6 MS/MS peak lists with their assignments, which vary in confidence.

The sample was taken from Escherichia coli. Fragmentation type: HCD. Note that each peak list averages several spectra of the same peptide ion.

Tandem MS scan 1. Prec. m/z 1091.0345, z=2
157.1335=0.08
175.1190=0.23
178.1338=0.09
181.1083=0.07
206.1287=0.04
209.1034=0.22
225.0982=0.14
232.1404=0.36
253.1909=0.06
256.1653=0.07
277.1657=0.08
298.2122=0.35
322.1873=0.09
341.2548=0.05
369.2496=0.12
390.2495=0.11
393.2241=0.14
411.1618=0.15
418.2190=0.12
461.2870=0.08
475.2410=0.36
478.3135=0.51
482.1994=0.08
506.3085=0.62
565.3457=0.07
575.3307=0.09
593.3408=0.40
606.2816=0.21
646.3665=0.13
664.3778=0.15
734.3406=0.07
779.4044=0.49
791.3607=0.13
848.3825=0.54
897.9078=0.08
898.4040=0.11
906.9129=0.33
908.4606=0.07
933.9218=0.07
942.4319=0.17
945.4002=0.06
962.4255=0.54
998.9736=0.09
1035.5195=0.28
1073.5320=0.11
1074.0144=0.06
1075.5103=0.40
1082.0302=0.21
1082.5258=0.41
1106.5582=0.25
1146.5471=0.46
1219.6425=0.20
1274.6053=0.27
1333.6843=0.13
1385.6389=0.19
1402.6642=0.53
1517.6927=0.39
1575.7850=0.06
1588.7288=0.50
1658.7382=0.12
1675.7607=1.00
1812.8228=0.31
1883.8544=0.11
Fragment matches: 157.1335 a2, 175.1190 y1, 181.1083 internal-AH-CO, 209.1034 internal-AH, 225.0982 internal-HS, 232.1404 y2, 256.1653 internal-AIA, 298.2122 b3, 322.1873 internal-IAH, 341.2548 a4, 369.2496 b4, 393.2241 internal-AIAH, 411.1618 internal-HSAD, 418.2190 y3, 475.2410 y4, 478.3135 a5, 506.3085 b5, 565.3457 a6, 575.3307 b6-H2O, 593.3408 b6, 606.2816 y5, 646.3665 b7-H2O, 664.3778 b7, 734.3406 y6, 779.4044 b8, 791.3607 y7, 848.3825 y8, 897.9078 y17-H2O++, 898.4040 y17-NH3++, 906.9129 y17++, 933.9218 y18-NH3++, 942.4319 y18++, 945.4002 y9-NH3, 962.4255 y9, 998.9736 y19++, 1035.5195 b10, 1075.5103 y10, 1082.0302 precursor-H2O++, 1082.5258 precursor-NH3++, 1106.5582 b11, 1146.5471 y11, 1219.6425 b12, 1274.6053 y12, 1333.6843 b13, 1385.6389 y13-NH3, 1402.6642 y13, 1517.6927 y14, 1575.7850 b16, 1588.7288 y15, 1658.7382 y16-NH3, 1675.7607 y16, 1812.8228 y17, 1883.8544 y18
Leading candidate: LAIAHSADQQALNGGQMGWGR (prob. 99%)
Cleavages seen: 19 of 20

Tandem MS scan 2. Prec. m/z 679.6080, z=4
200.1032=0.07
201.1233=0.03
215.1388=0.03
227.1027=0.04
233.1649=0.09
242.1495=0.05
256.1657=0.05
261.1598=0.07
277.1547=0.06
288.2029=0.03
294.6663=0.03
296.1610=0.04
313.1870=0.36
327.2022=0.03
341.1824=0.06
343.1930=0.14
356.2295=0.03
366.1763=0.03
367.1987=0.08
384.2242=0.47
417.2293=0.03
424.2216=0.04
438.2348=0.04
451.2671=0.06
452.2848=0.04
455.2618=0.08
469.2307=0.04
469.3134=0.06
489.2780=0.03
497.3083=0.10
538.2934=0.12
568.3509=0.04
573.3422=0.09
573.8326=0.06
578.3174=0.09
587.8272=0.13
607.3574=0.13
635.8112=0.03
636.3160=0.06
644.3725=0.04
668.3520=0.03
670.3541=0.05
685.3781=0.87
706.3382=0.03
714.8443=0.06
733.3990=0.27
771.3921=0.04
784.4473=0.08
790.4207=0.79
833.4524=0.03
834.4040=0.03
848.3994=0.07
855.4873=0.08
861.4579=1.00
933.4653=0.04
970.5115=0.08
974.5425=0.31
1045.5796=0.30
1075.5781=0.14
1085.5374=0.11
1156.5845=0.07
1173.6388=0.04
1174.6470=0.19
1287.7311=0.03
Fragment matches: 227.1027 internal-PE, 277.1547 internal-YL, 288.2029 y2, 294.6663 y4++, 343.1930 y5++, 366.1763 internal-DLH, 417.2293 b7++, 451.2671 y3, 452.2848 b4-H2O, 469.2307 internal-PELE, 538.2934 b9++, 587.8272 b10++, 607.3574 b5, 635.8112 y11++, 644.3725 b11++, 668.3520 y5-NH3, 685.3781 y5, 706.3382 y13-NH3++, 714.8443 y13++, 771.3921 y14++, 784.4473 y6, 833.4524 b7, 855.4873 y7, 933.4653 y17-NH3++, 970.5115 y8, 1075.5781 b9, 1085.5374 y9, 1156.5845 y10, 1174.6470 b10, 1287.7311 b11
Leading candidate: LKDLHPELEVIGTNADDAVPHYLR (prob. 99%)
Cleavages seen: 15 of 23

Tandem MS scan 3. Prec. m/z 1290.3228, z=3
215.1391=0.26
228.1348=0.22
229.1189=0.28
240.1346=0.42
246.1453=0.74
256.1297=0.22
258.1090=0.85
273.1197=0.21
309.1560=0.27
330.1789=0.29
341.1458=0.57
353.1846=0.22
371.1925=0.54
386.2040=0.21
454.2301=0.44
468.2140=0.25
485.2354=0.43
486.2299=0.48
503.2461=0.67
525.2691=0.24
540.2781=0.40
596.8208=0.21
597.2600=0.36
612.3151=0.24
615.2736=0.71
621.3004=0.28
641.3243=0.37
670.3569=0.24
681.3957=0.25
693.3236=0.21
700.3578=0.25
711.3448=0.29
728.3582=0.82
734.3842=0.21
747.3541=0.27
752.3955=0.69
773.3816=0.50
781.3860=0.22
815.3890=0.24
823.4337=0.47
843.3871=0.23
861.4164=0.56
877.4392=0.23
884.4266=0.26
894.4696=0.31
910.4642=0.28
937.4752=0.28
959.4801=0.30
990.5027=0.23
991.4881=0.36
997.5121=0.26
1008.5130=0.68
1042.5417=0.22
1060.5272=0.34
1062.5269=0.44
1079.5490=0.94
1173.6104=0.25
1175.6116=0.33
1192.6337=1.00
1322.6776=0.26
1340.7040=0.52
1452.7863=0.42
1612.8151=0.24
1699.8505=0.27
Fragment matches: 215.1391 internal-LT, 228.1348 y2-H2O, 229.1189 y2-NH3, 240.1346 internal-PAA, 246.1453 y2, 256.1297 internal-SPA, 258.1090 internal-QE, 273.1197 internal-SGQ, 341.1458 internal-PQD, 353.1846 internal-QEL-H2O, 371.1925 internal-QEL, 386.2040 internal-SGQI, 454.2301 internal-PQDI, 485.2354 y4-H2O, 503.2461 y4, 525.2691 internal-PQDIA, 612.3151 internal-PAASWV, 621.3004 b6-H2O, 641.3243 y6-H2O, 734.3842 b7-H2O, 752.3955 b7, 773.3816 y8, 823.4337 b8, 843.3871 y9-NH3, 937.4752 b9, 959.4801 y10, 990.5027 b10-H2O, 991.4881 b10-NH3, 1008.5130 b10, 1060.5272 y11, 1062.5269 b11-NH3, 1079.5490 b11, 1173.6104 y12, 1175.6116 b12-NH3, 1192.6337 b12, 1322.6776 b13-NH3, 1452.7863 b14, 1612.8151 b15, 1699.8505 b16
Leading candidate: LGQPQDIANAALFLC(cam)SPAASWVSGQILTVSGGGVQELN (prob. 90%)
Cleavages seen: 15 of 37

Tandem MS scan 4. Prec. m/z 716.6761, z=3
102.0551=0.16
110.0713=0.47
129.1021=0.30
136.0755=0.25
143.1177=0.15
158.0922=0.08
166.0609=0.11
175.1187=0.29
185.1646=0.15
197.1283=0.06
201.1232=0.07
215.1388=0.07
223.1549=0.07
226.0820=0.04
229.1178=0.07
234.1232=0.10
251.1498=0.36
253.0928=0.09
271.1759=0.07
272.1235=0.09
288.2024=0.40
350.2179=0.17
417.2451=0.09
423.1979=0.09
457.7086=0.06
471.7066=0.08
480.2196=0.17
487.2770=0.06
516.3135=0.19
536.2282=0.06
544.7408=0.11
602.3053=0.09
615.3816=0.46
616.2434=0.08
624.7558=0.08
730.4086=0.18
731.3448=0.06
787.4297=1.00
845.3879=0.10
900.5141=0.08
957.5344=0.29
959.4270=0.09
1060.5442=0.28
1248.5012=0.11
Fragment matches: 102.0551 immonium E, 110.0713 immonium H, 158.0922 y1-NH3, 175.1187 y1, 201.1232 internal-VE-CO, 223.1549 a2, 229.1178 internal-VE, 251.1498 b2, 253.0928 internal-HD, 271.1759 y2-NH3, 272.1235 internal-GDV, 288.2024 y2, 350.2179 b3, 417.2451 y3, 423.1979 b7++, 471.7066 b8-NH3++, 480.2196 b8++, 487.2770 b4, 516.3135 y4, 536.2282 b9-NH3++, 544.7408 b9++, 602.3053 b5, 615.3816 y5, 616.2434 b11-NH3++, 624.7558 b11++, 730.4086 y6, 731.3448 b6, 787.4297 y7, 845.3879 b7, 900.5141 y8, 957.5344 y9, 959.4270 b8, 1060.5442 y10, 1248.5012 b11
Leading candidate: LHVHDENNECGIGDVVEIR (prob. 99%)
Cleavages seen: 17 of 18

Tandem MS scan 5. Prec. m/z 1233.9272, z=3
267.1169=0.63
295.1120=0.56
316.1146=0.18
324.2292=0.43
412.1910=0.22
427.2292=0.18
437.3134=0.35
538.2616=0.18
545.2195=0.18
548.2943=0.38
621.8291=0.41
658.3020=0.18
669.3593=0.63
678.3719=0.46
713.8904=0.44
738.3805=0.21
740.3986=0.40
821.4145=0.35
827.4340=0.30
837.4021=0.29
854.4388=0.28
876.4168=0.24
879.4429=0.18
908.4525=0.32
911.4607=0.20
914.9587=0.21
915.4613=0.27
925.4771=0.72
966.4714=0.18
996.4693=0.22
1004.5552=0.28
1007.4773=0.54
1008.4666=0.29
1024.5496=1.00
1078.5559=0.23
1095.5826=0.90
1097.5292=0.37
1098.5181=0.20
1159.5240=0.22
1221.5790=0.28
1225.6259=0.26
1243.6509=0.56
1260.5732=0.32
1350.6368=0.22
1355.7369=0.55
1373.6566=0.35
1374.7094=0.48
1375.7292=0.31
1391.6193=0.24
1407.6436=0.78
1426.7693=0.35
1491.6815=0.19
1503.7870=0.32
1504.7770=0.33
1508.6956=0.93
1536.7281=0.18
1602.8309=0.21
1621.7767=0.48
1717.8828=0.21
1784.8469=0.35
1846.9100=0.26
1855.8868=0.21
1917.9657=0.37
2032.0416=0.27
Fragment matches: 316.1146 internal-DEA, 412.1910 y3, 427.2292 b5, 538.2616 b6-H2O, 669.3593 b7, 740.3986 b8, 854.4388 b9, 908.4525 b10-NH3, 925.4771 b10, 1024.5496 b11, 1078.5559 b12-NH3, 1095.5826 b12, 1225.6259 b13-NH3, 1355.7369 b14, 1426.7693 b15, 1784.8469 y35-H2O++
Leading candidate: LGGAQEIANAVAFLASDEAAYITGETLHVNGGM(ox)YMV (prob. 80%); else LGGAQEIANAVAFLASDEAAYITGETLHVNGGMYM(ox)V (prob. 10%)
The peaks do not settle the modification site.

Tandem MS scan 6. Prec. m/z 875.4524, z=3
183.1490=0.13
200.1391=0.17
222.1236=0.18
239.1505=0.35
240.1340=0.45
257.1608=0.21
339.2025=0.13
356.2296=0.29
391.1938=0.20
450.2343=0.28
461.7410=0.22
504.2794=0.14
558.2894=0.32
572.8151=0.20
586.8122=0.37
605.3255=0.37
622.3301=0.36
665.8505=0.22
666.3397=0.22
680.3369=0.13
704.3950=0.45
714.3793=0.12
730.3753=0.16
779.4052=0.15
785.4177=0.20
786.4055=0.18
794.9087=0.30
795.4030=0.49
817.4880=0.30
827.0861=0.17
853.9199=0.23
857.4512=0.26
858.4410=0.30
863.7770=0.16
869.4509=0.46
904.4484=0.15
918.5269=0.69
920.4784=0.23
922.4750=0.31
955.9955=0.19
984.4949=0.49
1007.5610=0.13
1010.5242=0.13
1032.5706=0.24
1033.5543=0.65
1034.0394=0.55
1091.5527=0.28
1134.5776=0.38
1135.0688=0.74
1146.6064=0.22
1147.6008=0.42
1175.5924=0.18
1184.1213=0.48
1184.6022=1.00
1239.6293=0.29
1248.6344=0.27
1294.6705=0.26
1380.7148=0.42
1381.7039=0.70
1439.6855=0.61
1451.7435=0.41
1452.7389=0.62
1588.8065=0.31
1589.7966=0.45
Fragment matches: 239.1505 b2-H2O, 240.1340 b2-NH3, 257.1608 b2, 339.2025 b3-NH3, 356.2296 b3, 391.1938 y3, 461.7410 b9++, 504.2794 y4, 558.2894 b5, 586.8122 b11++, 605.3255 y5, 622.3301 b12++, 665.8505 b13++, 704.3950 y6, 714.3793 b7, 730.3753 b14-H2O++, 785.4177 b8, 786.4055 y14-H2O++, 795.4030 y14++, 817.4880 y7, 853.9199 b16++, 869.4509 precursor-H2O+++, 904.4484 b17++, 918.5269 y8, 920.4784 y16++, 922.4750 b9, 955.9955 y17++, 1010.5242 b19++, 1033.5543 y9, 1034.0394 y19++, 1091.5527 y20++, 1135.0688 y21++, 1147.6008 y10, 1175.5924 y22-H2O++, 1184.6022 y22++, 1239.6293 y23-H2O++, 1248.6344 y23++, 1294.6705 y11, 1381.7039 y12, 1452.7389 y13, 1589.7966 y14
Leading candidate: KQVSDGVAHIHASFNN(deam)TIVTITDR (prob. 70%); else KQVSDGVAHIHASFN(deam)NTIVTITDR (prob. 30%)
The peaks do not settle the modification site.